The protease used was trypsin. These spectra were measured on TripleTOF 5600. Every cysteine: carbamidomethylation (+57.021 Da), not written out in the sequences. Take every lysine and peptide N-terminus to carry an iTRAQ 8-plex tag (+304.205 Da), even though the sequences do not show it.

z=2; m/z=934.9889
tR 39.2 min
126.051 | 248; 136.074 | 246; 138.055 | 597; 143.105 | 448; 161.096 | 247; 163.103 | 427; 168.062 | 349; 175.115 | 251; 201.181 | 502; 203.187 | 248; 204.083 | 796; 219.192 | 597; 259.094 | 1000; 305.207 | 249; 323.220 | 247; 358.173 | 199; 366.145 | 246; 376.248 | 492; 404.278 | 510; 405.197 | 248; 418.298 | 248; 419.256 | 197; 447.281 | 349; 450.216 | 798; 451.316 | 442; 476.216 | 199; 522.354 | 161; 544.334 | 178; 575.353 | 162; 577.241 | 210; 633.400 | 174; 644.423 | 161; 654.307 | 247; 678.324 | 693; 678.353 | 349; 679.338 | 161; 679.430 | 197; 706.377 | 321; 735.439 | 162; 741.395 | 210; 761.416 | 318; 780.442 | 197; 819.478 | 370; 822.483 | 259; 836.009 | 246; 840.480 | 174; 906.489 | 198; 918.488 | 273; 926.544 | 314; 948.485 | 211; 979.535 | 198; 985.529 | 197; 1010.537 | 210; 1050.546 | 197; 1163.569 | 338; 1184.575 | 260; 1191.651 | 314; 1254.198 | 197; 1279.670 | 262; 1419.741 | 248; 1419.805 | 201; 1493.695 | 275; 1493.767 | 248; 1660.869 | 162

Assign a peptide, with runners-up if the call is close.
- AAQMLSGIDLDSGMR 0.99

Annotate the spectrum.
450.22	y4
678.32	y6
1163.57	y11
1493.70	y14
376.25	b1
447.28	b2
575.35	b3
706.38	b4
819.48	b5
906.49	b6
1191.65	b9
1419.74	b11

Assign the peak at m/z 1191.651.
The peak at m/z 1191.651 comes from b9, that is, the first 9 residues (AAQMLSGID), charge 1+.

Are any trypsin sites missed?
No, none.

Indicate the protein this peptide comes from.
COP9 signalosome complex subunit 4 (Ahy_A05g024316, A0A444Z4W5), residues 115 to 129.

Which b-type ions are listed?
b1, b2, b3, b4, b5, b6, b9 and b11.